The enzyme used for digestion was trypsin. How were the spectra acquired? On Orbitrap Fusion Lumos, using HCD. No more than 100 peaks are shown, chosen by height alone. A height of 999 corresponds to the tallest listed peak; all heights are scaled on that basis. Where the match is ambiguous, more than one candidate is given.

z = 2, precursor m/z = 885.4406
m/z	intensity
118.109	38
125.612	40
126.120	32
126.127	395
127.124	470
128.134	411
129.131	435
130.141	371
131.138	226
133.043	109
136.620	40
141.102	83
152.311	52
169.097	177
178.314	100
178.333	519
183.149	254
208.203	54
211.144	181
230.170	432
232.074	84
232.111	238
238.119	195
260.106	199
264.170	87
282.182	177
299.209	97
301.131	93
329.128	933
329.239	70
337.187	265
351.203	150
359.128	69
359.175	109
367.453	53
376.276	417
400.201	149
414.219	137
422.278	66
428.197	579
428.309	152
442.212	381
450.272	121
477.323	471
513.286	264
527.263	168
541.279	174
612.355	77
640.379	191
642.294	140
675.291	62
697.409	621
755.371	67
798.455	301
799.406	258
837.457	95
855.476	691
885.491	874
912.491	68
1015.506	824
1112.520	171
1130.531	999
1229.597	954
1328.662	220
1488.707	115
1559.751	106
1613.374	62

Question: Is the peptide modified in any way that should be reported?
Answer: Yes: carbamidomethylation on C4, carbamidomethylation on C8 and a TMT 6/10/11-plex tag on K14.

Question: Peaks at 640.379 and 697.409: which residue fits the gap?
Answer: Gap 57.030: glycine (G), residue mass 57.021.

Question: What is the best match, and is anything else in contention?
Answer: LPAC(cam)VVDC(cam)GTGYTK(tmt)
Confidence: very strong, 99%

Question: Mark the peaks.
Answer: reporter ion at 126.120, reporter ion at 126.127, reporter ion at 127.124, reporter ion at 128.134, reporter ion at 129.131, reporter ion at 130.141, reporter ion at 131.138, imm(C(cam)) at 133.043, internal PA-CO at 141.102, internal PA at 169.097, a2 at 183.149, b2 at 211.144, cleaved tag at 230.170, internal AC(cam) at 232.074, internal C(cam)V-CO at 232.111, internal C(cam)V at 260.106, b3-H2O at 264.170, b3 at 282.182, internal PAC(cam) at 329.128, internal C(cam)VV at 359.175, y1 at 376.276, a4 at 414.219, internal PAC(cam)V at 428.197, b4 at 442.212, y2 at 477.323, a5 at 513.286, internal PAC(cam)VV at 527.263, b5 at 541.279, y3 at 640.379, internal PAC(cam)VVD at 642.294, y4 at 697.409, b7 at 755.371, y5 at 798.455, y6-H2O at 837.457, y6 at 855.476, y7 at 1015.506, y8-H2O at 1112.520, y8 at 1130.531, y9 at 1229.597, y10 at 1328.662, y11 at 1488.707, y12 at 1559.751

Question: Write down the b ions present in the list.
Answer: b2, b3, b4, b5 and b7.